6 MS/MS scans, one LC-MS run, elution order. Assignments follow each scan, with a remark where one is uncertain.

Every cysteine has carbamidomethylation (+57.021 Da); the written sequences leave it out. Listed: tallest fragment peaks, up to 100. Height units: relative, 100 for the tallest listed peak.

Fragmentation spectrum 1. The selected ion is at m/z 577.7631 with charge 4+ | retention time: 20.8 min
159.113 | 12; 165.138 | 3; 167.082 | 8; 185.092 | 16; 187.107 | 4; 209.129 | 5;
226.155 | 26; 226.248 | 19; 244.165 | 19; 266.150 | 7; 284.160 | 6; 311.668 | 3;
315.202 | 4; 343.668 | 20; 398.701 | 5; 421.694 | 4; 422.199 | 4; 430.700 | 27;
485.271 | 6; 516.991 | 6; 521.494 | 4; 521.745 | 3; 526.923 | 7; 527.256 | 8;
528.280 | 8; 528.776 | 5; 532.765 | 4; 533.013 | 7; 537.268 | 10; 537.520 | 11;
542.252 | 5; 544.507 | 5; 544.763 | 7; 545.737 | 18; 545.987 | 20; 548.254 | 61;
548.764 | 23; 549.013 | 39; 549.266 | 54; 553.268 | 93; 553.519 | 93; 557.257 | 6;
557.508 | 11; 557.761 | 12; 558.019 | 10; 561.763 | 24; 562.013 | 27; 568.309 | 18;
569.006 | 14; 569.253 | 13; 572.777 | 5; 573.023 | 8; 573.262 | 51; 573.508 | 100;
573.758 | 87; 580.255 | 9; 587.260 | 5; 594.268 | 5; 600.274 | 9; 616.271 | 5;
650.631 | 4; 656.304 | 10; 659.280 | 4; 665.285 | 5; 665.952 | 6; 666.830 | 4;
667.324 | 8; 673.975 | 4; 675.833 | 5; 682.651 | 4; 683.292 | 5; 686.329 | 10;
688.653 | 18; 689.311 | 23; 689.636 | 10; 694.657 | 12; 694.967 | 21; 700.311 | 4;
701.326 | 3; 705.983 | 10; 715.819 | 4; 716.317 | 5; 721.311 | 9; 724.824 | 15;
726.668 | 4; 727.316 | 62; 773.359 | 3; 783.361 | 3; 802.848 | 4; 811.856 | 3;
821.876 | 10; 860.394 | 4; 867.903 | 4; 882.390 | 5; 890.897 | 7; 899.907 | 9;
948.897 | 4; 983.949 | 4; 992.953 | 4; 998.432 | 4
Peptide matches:
1) KPSVSS(+79.97)PTREPSDSSHSM(+15.99)APK (65%)
2) KPSVS(+79.97)SPTREPSDSSHSM(+15.99)APK (25%)
The peaks do not settle the modification site.
Precursor neutral mass: 2307.023 Da
Peak identities (top candidate):
- 159.113: internal SV-CO
- 167.082: internal PS-H2O
- 185.092: internal PS
- 187.107: internal SV
- 209.129: b2-NH3
- 226.155: b2
- 244.165: y2
- 266.150: internal PSV-H2O
- 284.160: internal PSV
- 311.668: y6-CH4SO 2+
- 315.202: y3
- 343.668: y6 2+
- 398.701: y8-CH4SO 2+
- 421.694: y8-H2O 2+
- 430.700: y8 2+
- 485.271: y5-CH4SO
- 545.737: y20 4+
- 545.987: y20 4+ 13C
- 548.254: y15 3+
- 549.266: y5
- 553.268: p-H3PO4 4+
- 553.519: p-H3PO4 4+ 13C
- 561.763: p-CH4SO 4+
- 562.013: p-CH4SO 4+ 13C
- 568.309: b6-H3PO4
- 573.262: p-H2O 4+
- 573.508: p-NH3 4+
- 573.758: p-NH3 4+ 13C
- 580.255: y11 2+
- 587.260: b16 3+
- 616.271: b17 3+
- 665.285: b18 3+
- 665.952: y18 3+
- 675.833: b13-H3PO4 2+
- 686.329: y6
- 694.967: y19 3+
- 715.819: b13-H2O 2+
- 716.317: b13-NH3 2+
- 721.311: b20 3+
- 724.824: b13 2+
- 727.316: y20 3+
- 773.359: y7
- 802.848: b15-H2O 2+
- 811.856: b15 2+
- 821.876: y15 2+
- 860.394: y8
- 899.907: y17-H3PO4 2+
- 948.897: y17 2+
- 983.949: b19-H3PO4 2+
- 992.953: y19-H3PO4 2+
- 998.432: y18 2+

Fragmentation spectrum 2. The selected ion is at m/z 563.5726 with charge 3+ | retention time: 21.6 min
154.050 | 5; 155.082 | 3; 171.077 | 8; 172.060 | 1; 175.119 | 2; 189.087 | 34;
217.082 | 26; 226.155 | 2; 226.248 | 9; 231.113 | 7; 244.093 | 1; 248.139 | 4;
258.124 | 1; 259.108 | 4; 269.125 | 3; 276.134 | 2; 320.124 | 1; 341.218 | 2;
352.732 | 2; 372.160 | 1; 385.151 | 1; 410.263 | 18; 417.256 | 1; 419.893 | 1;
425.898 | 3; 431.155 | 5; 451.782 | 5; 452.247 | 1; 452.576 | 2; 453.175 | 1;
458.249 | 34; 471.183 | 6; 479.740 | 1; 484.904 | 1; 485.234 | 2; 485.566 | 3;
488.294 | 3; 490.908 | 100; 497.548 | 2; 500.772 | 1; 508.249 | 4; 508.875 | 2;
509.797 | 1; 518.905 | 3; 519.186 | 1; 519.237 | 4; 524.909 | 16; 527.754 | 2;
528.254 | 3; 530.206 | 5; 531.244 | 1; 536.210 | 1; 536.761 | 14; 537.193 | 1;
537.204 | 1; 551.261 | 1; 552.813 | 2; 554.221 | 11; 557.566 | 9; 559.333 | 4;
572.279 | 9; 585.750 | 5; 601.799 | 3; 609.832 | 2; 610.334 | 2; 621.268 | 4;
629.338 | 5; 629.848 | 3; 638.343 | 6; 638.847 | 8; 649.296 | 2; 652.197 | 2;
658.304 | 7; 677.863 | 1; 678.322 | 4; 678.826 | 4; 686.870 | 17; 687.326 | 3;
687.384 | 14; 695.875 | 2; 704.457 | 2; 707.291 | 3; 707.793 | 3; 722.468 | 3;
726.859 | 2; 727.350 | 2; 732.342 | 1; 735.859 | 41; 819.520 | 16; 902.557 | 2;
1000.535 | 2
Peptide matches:
1) QFGDAGGS(+79.97)SNEAANKR (50%)
2) QFGDAGGSS(+79.97)NEAANKR (35%)
The peaks do not settle the modification site.
Source protein: RPM1-interacting protein 4 (RIN4, Q8GYN5)
Taxon: Arabidopsis thaliana
Precursor neutral mass: 1687.696 Da
Peak identities (top candidate):
- 175.119: y1
- 248.139: a2
- 258.124: b2-H2O
- 259.108: b2-NH3
- 276.134: b2
- 417.256: y3
- 431.155: b4-NH3
- 479.740: y9-H3PO4 2+
- 488.294: y4
- 508.249: y10-H3PO4 2+
- 536.761: y11-H3PO4 2+
- 557.566: p-H2O 3+
- 559.333: y5
- 572.279: y12-H3PO4 2+
- 585.750: y11 2+
- 621.268: y12 2+
- 658.304: y14-H3PO4 2+
- 707.291: y14 2+
- 707.793: y14 2+ 13C

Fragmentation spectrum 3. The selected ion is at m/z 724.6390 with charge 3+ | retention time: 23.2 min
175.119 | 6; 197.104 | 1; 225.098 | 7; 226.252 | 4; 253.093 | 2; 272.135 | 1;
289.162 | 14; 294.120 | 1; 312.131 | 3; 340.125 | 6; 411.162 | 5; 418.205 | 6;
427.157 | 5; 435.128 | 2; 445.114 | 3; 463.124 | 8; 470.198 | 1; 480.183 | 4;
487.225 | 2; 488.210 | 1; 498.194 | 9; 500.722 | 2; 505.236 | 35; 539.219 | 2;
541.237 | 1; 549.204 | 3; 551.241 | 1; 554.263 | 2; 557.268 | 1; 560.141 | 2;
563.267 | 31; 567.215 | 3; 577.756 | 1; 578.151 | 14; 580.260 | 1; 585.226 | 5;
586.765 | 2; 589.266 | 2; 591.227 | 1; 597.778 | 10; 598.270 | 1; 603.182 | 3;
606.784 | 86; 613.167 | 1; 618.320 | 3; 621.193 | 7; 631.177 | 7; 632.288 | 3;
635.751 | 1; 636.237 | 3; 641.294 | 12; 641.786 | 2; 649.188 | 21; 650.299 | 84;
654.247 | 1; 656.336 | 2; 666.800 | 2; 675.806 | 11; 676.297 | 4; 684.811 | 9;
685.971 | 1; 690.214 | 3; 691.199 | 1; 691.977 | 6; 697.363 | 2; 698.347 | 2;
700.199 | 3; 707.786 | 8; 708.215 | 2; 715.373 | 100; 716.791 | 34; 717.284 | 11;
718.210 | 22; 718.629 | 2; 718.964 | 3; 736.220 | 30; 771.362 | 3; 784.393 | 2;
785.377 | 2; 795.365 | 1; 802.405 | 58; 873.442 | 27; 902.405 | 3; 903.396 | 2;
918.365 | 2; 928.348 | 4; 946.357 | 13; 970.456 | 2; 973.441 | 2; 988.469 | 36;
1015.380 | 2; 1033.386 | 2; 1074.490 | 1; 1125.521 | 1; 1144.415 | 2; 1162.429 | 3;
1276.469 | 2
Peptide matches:
1) S(+79.97)KREESDGETAMDVSEGHK (80%)
2) SKREES(+79.97)DGETAMDVSEGHK (10%)
The peaks do not settle the modification site.
Precursor neutral mass: 2170.895 Da
Peak identities (top candidate):
- 487.225: y9 2+
- 500.722: b9-H3PO4 2+
- 551.241: b10-H3PO4 2+
- 557.268: y5
- 586.765: b11-H3PO4 2+
- 591.227: b10-H2O 2+
- 635.751: b11 2+
- 656.336: y6
- 691.977: p-H3PO4 3+
- 718.629: p-H2O 3+
- 718.964: p-NH3 3+
- 771.362: y7
- 902.405: y8
- 973.441: y9
- 1074.490: y10

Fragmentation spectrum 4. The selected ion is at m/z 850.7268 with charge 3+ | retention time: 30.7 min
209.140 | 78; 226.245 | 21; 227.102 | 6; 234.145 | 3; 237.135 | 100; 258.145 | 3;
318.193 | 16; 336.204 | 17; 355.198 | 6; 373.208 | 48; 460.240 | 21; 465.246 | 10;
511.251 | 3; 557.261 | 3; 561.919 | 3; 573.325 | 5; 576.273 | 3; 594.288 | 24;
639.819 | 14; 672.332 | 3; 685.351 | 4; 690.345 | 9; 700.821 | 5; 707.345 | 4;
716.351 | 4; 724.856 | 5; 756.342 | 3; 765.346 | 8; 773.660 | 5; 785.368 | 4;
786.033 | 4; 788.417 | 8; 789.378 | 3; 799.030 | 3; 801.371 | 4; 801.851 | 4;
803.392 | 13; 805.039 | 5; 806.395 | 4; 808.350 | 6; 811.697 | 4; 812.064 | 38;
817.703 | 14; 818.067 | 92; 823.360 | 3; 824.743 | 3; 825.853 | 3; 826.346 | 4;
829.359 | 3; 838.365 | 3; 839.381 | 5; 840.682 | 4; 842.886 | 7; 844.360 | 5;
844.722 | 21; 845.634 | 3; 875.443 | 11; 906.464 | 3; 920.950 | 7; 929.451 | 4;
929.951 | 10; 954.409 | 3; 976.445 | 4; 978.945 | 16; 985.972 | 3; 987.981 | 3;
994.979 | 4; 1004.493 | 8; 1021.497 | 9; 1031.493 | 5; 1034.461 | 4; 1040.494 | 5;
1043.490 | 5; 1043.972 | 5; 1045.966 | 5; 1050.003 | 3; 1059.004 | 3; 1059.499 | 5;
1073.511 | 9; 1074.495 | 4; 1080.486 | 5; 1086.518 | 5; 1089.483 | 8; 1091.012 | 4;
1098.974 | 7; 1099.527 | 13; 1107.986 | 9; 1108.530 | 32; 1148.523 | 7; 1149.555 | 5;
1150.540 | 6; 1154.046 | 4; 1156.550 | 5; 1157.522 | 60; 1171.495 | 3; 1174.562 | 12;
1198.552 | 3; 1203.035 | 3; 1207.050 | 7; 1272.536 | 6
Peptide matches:
1) HVVEEPSKDEKTS(+79.97)ESGSALSPEK (98%)
Modified residues: phosphorylation on S13
Precursor neutral mass: 2549.159 Da
Peak identities:
- 209.140: a2
- 227.102: internal EP
- 237.135: b2
- 258.145: y2-H2O
- 318.193: b3-H2O
- 336.204: b3
- 355.198: y3-H2O
- 373.208: y3
- 460.240: y4
- 465.246: b4
- 511.251: b9 2+
- 557.261: internal PSKDE
- 573.325: y5
- 576.273: b5-H2O
- 594.288: b5
- 639.819: b11 2+
- 685.351: internal PSKDEK
- 690.345: b12 2+
- 700.821: y13 2+
- 716.351: y14-H3PO4 2+
- 724.856: b13-H3PO4 2+
- 756.342: y14-H2O 2+
- 765.346: y14 2+
- 788.417: y8
- 789.378: b14-H3PO4 2+
- 805.039: y22 3+
- 818.067: p-H3PO4 3+
- 829.359: b14-H2O 2+
- 838.365: b14 2+
- 844.722: p-H2O 3+
- 875.443: y9
- 906.464: b8
- 929.951: y18-H3PO4 2+
- 978.945: y18 2+
- 1004.493: y10
- 1021.497: b9
- 1034.461: y19-H2O 2+
- 1040.494: b20-H3PO4 2+
- 1045.966: b19 2+
- 1059.004: y20-H3PO4 2+
- 1059.499: y20-H3PO4 2+ 13C
- 1073.511: y11-H3PO4
- 1080.486: b20-H2O 2+
- 1089.483: b20 2+
- 1098.974: y20-H2O 2+
- 1107.986: y20 2+
- 1108.530: y21-H3PO4 2+
- 1148.523: y21-H2O 2+
- 1150.540: b10
- 1157.522: y21 2+
- 1171.495: y11
- 1174.562: y12-H3PO4
- 1198.552: y22-NH3 2+
- 1207.050: y22 2+
- 1272.536: y12

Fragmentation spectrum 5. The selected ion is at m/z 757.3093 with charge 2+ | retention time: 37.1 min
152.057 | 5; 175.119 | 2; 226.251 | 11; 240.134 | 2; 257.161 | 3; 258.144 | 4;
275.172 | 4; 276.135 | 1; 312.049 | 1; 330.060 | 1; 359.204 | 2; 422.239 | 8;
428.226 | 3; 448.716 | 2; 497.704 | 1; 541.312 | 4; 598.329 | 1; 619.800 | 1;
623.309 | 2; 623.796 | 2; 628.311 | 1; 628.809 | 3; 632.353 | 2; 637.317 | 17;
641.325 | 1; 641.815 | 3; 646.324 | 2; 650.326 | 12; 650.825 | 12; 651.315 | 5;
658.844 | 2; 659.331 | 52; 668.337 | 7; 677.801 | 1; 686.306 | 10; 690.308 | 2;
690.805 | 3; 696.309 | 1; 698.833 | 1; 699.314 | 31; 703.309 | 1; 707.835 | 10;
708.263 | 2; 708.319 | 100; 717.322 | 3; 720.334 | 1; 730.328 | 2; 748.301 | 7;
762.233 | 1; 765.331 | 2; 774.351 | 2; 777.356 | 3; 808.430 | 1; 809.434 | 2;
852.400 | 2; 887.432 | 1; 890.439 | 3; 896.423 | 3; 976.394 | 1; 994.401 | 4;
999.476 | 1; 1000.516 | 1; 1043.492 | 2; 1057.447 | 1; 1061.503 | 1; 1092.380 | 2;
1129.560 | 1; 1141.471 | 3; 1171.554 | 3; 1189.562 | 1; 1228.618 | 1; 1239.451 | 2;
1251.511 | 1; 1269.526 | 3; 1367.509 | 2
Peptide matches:
1) RTTS(+79.97)LGS(+79.97)NDFQK (98%)
Modified residues: phosphorylation on S4 and phosphorylation on S7
Precursor neutral mass: 1512.604 Da
Peak identities:
- 257.161: y2-H2O
- 258.144: y2-NH3
- 275.172: y2
- 276.135: internal FQ
- 359.204: b3
- 422.239: y3
- 428.226: b4-H3PO4
- 497.704: b9-H3PO4 2+
- 541.312: b5-H3PO4
- 598.329: b6-H3PO4
- 651.315: y5
- 696.309: b6
- 708.319: p-H3PO4 2+
- 720.334: y6-H3PO4
- 748.301: p-H2O 2+
- 765.331: b7-H3PO4
- 777.356: y7-H3PO4
- 890.439: y8-H3PO4
- 994.401: b9-H3PO4
- 1057.447: y9-H3PO4
- 1092.380: b9
- 1141.471: b10-H3PO4
- 1239.451: b10
- 1269.526: b11-H3PO4
- 1367.509: b11

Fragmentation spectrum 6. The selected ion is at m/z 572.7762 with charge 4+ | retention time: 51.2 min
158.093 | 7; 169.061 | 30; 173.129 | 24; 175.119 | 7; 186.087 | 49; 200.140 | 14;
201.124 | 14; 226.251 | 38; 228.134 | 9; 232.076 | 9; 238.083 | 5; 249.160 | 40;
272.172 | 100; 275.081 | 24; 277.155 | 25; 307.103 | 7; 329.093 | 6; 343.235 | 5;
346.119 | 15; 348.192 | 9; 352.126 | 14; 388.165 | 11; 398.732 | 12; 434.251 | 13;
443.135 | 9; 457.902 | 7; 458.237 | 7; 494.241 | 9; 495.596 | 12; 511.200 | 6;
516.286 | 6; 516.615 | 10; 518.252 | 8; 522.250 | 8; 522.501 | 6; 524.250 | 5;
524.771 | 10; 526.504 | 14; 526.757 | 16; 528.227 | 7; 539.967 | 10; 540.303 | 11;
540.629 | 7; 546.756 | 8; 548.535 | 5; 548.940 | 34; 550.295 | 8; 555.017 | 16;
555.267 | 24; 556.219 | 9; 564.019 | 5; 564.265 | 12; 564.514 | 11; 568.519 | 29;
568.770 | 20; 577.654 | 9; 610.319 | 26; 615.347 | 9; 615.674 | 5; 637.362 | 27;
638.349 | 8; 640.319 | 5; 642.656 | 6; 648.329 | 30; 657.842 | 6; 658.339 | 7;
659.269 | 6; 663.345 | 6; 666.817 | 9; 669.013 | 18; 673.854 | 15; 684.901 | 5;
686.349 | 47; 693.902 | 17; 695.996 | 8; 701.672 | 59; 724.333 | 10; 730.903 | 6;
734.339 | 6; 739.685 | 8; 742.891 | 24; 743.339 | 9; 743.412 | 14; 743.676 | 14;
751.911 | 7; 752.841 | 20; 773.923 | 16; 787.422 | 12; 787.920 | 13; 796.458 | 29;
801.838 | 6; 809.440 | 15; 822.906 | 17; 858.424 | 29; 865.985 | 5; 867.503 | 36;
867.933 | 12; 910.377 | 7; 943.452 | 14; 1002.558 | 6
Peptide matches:
1) ANCNLACLGAQKPRPPTS(+79.97)PR (90%)
2) ANCNLACLGAQKPRPPT(+79.97)SPR (5%)
The peaks do not settle the modification site.
Modified residues: phosphorylation on S18
Precursor neutral mass: 2287.076 Da
Peak identities (top candidate):
- 158.093: a2
- 169.061: b2-NH3
- 175.119: y1
- 186.087: b2
- 200.140: internal NL-CO
- 228.134: internal NL
- 232.076: internal AC
- 272.172: y2
- 275.081: internal NC
- 329.093: b3-NH3
- 346.119: b3
- 388.165: internal CNL
- 443.135: b4-NH3
- 457.902: y12 3+
- 458.237: y12 3+ 13C
- 494.241: y8 2+
- 495.596: y13 3+
- 526.504: y18 4+
- 526.757: y18 4+ 13C
- 548.940: y14 3+
- 555.017: y19 4+
- 555.267: y19 4+ 13C
- 556.219: b5-NH3
- 568.519: p-NH3 4+
- 568.770: p-NH3 4+ 13C
- 610.319: y16 3+
- 637.362: y12-H3PO4 2+
- 648.329: y17 3+
- 657.842: y11 2+
- 658.339: y11 2+ 13C
- 686.349: y12 2+
- 693.902: y13-H3PO4 2+
- 701.672: y18 3+
- 739.685: y19 3+
- 742.891: y13 2+
- 773.923: y14-H3PO4 2+
- 809.440: y15-H3PO4 2+
- 822.906: y14 2+
- 858.424: y15 2+
- 865.985: y16-H3PO4 2+

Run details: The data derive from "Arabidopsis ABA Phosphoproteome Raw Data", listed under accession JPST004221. The sample was prepared from Arabidopsis thaliana. Conditions of this sample: strain: Col-0; genotype: wild type; material: shoot; treatment: abscisic acid (ABA); dose: 50 µM; time: 90 min; extract: phosphopeptide enrichment (HAMMOC). Digest: trypsin. MS/MS on Q Exactive, fragmentation by HCD.